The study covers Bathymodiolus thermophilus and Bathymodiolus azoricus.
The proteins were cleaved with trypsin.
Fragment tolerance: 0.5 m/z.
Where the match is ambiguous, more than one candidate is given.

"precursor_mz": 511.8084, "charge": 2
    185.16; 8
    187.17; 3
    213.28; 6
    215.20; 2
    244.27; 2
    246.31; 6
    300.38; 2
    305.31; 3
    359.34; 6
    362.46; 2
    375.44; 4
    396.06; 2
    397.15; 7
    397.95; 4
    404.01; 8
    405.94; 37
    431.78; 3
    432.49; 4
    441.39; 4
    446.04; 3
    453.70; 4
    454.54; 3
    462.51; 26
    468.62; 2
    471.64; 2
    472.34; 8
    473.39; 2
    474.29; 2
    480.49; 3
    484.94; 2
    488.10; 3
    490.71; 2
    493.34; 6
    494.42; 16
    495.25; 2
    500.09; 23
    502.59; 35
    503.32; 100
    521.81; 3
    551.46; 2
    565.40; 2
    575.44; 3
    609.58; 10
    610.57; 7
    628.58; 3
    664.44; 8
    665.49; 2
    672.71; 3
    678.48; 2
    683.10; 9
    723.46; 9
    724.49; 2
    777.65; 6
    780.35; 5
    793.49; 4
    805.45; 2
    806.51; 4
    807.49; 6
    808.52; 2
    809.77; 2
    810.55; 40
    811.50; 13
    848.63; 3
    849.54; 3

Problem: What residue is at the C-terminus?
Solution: Residue: arginine (R).

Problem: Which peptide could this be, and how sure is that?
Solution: VLSNHLLAR
Estimated confidence: confident

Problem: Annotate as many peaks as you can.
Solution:
185.16  a2
213.28  b2
246.31  y2
300.38  b3
359.34  y3
405.94  y7²⁺
462.51  y8²⁺
472.34  y4
473.39  y4 M+1
502.59  p-H2O²⁺
551.46  b5
609.58  y5
664.44  b6
665.49  b6 M+1
723.46  y6
724.49  y6 M+1
777.65  b7
793.49  y7-NH3
810.55  y7
811.50  y7 M+1
848.63  b8

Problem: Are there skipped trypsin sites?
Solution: There are none.

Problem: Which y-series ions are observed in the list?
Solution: y2, y3, y4, y5, y6, y7 and y8.

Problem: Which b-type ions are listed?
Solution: b2, b3, b5, b6, b7 and b8.

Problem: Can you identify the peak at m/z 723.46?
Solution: m/z 723.46 represents y6, namely the last 6 residues (NHLLAR), charge 1+.